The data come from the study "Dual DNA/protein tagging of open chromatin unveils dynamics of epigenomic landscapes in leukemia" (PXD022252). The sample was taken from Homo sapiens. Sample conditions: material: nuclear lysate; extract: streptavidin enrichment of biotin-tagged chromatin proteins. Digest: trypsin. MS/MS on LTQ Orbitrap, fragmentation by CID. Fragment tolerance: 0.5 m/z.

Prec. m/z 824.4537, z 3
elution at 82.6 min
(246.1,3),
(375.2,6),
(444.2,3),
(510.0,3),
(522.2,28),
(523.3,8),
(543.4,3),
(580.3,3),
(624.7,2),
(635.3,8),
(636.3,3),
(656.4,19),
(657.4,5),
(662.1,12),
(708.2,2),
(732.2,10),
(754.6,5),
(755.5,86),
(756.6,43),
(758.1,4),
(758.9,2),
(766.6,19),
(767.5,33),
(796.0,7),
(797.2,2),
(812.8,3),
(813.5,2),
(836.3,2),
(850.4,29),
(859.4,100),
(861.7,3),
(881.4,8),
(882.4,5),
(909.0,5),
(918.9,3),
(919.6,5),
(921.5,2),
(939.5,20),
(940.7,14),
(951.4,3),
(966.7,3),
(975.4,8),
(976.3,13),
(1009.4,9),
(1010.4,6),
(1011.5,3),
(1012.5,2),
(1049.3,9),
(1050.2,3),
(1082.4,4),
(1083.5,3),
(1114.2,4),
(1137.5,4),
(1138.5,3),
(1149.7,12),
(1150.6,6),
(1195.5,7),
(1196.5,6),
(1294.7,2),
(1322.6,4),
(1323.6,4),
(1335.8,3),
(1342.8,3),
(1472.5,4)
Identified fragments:
246.1 y2
375.2 y3
444.2 b2
522.2 y4
523.3 y4 isotope
543.4 b3
635.3 y5
636.3 y5 isotope
656.4 b4
657.4 b4 isotope
662.1 y11++
732.2 b12++
755.5 b5
756.6 b5 isotope
766.6 y13++
796.0 b13++
850.4 y15-NH3++ or y15-H2O++
859.4 y15++
881.4 y7
882.4 y7 isotope
918.9 b15++
921.5 b7-H2O
939.5 b7
940.7 b7 isotope
975.4 b16++
1009.4 y8
1010.4 y8 isotope
1049.3 b17++
1137.5 y9
1138.5 y9 isotope
1149.7 b9
1150.6 b9 isotope
1322.6 y11
1323.6 y11 isotope
Top hit: (tmt)-TIVLVPSPLGQQQDMIFEAR [0.99]
Modifications: a TMT 6/10/11-plex tag on the N-terminus
Theoretical neutral mass: 2470.3457 Da
Error: -2.6 ppm
Species: Homo sapiens
Residues whose order the peaks leave open: T1-I2, P6-S7, P8-L9, G10-Q11, D14-M15, A19-R20